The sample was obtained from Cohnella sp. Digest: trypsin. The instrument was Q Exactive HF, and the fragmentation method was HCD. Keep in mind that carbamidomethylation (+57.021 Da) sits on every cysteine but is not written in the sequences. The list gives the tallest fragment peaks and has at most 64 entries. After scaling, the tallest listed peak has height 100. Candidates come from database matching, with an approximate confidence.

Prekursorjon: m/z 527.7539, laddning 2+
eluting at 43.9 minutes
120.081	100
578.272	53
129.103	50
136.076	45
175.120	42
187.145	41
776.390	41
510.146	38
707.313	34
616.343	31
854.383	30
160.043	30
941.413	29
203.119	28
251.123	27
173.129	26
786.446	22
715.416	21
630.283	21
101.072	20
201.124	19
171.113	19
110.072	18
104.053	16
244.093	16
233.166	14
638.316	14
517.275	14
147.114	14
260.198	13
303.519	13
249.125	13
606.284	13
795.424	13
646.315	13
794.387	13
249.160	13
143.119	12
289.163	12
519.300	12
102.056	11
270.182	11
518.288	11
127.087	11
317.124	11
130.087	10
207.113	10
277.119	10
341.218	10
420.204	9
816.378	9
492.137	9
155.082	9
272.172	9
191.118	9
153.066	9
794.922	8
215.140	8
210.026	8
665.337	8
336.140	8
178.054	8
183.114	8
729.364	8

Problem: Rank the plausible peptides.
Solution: LSFESAMNR
Confidence: almost certain

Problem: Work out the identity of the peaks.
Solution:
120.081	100 imm. F
578.272	53 y5
129.103	50 ?
136.076	45 ?
175.120	42 y1
187.145	41 ?
776.390	41 ?
510.146	38 ?
707.313	34 y6
616.343	31 ?
854.383	30 y7
160.043	30 ?
941.413	29 y8
203.119	28 ?
251.123	27 ?
173.129	26 a2
786.446	22 ?
715.416	21 ?
630.283	21 ?
101.072	20 ?
201.124	19 b2
171.113	19 ?
110.072	18 ?
104.053	16 imm. M
244.093	16 ?
233.166	14 ?
638.316	14 ?
517.275	14 ?
147.114	14 ?
260.198	13 ?
303.519	13 ?
249.125	13 ?
606.284	13 ?
795.424	13 ?
646.315	13 ?
794.387	13 ?
249.160	13 ?
143.119	12 ?
289.163	12 y2
519.300	12 ?
102.056	11 imm. E
270.182	11 ?
518.288	11 ?
127.087	11 ?
317.124	11 ?
130.087	10 ?
207.113	10 ?
277.119	10 ?
341.218	10 ?
420.204	9 y3
816.378	9 ?
492.137	9 ?
155.082	9 ?
272.172	9 ?
191.118	9 ?
153.066	9 ?
794.922	8 ?
215.140	8 ?
210.026	8 ?
665.337	8 ?
336.140	8 ?
178.054	8 ?
183.114	8 b2-H2O
729.364	8 ?